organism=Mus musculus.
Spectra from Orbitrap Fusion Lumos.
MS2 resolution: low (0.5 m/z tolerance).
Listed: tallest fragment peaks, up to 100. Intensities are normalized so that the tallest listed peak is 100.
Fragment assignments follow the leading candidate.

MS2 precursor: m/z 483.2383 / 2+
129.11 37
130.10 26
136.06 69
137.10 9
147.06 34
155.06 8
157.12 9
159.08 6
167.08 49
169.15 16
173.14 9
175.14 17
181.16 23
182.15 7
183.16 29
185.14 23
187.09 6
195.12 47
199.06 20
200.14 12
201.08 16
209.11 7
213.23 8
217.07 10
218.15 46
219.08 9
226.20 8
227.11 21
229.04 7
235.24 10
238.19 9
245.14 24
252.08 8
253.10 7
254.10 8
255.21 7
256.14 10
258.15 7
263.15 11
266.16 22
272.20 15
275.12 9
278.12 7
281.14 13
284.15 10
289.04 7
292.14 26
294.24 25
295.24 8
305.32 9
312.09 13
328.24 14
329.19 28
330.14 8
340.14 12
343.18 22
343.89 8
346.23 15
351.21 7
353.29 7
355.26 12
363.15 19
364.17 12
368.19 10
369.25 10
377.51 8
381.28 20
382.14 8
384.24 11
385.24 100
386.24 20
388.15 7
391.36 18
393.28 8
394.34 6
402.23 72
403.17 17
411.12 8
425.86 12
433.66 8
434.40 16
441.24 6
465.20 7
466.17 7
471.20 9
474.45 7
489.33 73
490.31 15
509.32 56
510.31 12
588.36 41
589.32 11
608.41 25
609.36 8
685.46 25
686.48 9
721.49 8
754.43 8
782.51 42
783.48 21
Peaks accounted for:
- 147.06: y1
- 218.15: y2
- 305.32: y3
- 402.23: y4
- 489.33: y5
- 588.36: y6
- 685.46: y7
- 281.14: b2
- 129.11: y1-H2O
- 384.24: y4-H2O
- 385.24: y4-NH3
- 754.43: y8-H3PO4
- 183.16: b2-H3PO4
- 263.15: b2-H2O
- 721.49: b8-H3PO4
- 434.40: precursor-H3PO4^2+
- 386.24: y4-NH3 isotope
- 403.17: y4 isotope
- 490.31: y5 isotope
- 589.32: y6 isotope
- 686.48: y7 isotope
Putative peptide: LS[Phospho]PVSPSAK
Posterior probability: 99%
Modified residues: phosphorylation on S2
Error: -1.1 ppm
Matched intensity: 34%
Neutral mass: 964.462 Da
Order not fixed by the main ion series: L1-S2